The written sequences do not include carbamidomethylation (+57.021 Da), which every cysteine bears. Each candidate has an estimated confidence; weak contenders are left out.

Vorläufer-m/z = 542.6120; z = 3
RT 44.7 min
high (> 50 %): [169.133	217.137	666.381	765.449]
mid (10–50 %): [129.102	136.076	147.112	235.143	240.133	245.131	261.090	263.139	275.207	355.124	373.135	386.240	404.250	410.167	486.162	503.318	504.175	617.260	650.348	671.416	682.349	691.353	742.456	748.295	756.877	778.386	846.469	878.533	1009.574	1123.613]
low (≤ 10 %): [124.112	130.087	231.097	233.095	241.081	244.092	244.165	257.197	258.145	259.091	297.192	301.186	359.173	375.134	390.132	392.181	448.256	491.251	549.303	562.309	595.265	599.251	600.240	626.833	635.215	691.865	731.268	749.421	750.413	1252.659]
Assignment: LMEENMIVYVEKK (very strong, 99%)
Elemental formula: C72H120N16O22S2
Protein: NAD kinase (NADK, O95544)
Protein positions: 129-141
Taxon: Homo sapiens
Residues whose order the peaks leave open: none
What each peak is: 765.45 is y6; 666.38 is y5; 217.14 is a2; 878.53 is y7; 275.21 is y2; 503.32 is y4; 129.10 is y1-H2O; 355.12 is EEN-H2O internal; 240.13 is EK-H2O internal; 373.14 is EEN internal; 404.25 is y3; 748.30 is b6; 617.26 is b5; 263.14 is VY internal; 136.08 is imm(Y); 245.13 is b2; 691.35 is y11++; 1123.61 is y9; 386.24 is y3-H2O; 261.09 is ME internal; 235.14 is VY-CO internal; 504.18 is MEEN internal; 756.88 is y12++; 682.35 is y11-H2O++; 1009.57 is y8; 147.11 is y1; 259.09 is EE internal; 233.10 is ME-CO internal; 258.15 is EK internal; 241.08 is EE-H2O internal; 1252.66 is y10; 359.17 is NMI internal; 599.25 is b5-H2O; 231.10 is EE-CO internal; 731.27 is b6-NH3; 390.13 is MEE internal; 130.09 is y1-NH3; 244.09 is EN internal; 392.18 is YVE internal; 257.20 is y2-H2O; 626.83 is y10++; 491.25 is VYVE internal; 375.13 is ENM internal; 562.31 is y9++

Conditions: This one is from Homo sapiens. Fragmentation method: HCD.